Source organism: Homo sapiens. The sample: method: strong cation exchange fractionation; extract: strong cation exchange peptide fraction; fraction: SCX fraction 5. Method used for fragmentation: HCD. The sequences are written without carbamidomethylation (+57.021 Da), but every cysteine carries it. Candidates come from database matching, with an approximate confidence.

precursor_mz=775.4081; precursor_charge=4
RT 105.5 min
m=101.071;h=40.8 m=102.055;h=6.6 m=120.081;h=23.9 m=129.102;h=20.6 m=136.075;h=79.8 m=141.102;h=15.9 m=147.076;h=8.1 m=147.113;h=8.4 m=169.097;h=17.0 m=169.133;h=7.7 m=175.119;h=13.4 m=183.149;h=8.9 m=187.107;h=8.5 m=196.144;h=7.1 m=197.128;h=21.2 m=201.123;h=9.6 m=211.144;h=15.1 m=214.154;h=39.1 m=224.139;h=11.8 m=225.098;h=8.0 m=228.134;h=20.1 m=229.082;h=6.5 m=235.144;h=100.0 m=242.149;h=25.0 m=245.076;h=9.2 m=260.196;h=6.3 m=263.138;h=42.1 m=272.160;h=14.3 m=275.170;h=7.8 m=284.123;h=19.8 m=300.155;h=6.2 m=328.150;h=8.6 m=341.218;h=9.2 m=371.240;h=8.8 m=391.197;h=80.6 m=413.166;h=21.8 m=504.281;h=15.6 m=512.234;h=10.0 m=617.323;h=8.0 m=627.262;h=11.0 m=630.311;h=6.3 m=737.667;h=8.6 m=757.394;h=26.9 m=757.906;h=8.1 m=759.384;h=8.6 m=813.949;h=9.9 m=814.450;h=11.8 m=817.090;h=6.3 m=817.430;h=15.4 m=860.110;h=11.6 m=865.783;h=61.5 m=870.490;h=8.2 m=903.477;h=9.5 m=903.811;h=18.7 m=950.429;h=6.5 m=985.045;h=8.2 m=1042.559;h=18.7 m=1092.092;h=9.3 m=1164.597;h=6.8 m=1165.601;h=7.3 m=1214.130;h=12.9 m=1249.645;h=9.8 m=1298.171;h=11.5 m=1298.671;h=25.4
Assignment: YVQLPADEVDTQLLQDAARKEALQQKQ 99%
Modifications: none | Share of listed intensity explained: 72% | Precursor neutral mass: 3097.603 Da | Order not shown by the fragments: Y1-V2, D7-E8, T11-Q12, L14-Q25
Interpreted peaks: immonium Q 101.071, immonium E 102.055, immonium Y 136.075, internal-PA-CO 141.102, y1 147.076, internal-PA 169.097, internal-LP-CO 183.149, internal-LP 211.144, internal-QL-CO 214.154, internal-VQ 228.134, a2 235.144, internal-QL 242.149, internal-DE 245.076, b2 263.138, y2 275.170, internal-PAD 284.123, internal-VQL 341.218, b3 391.197, internal-PADE 413.166, b4 504.281, internal-PADEV 512.234, internal-PADEVD 627.262, y14++ 813.949, y14++ M+1 814.450, y23+++ 865.783, y15++ 870.490, y24+++ 903.477, y24+++ M+1 903.811, y17++ 985.045, y18++ 1042.559, y19++ 1092.092, y21++ 1214.130, y22++ 1249.645, y23++ 1298.171, y23++ M+1 1298.671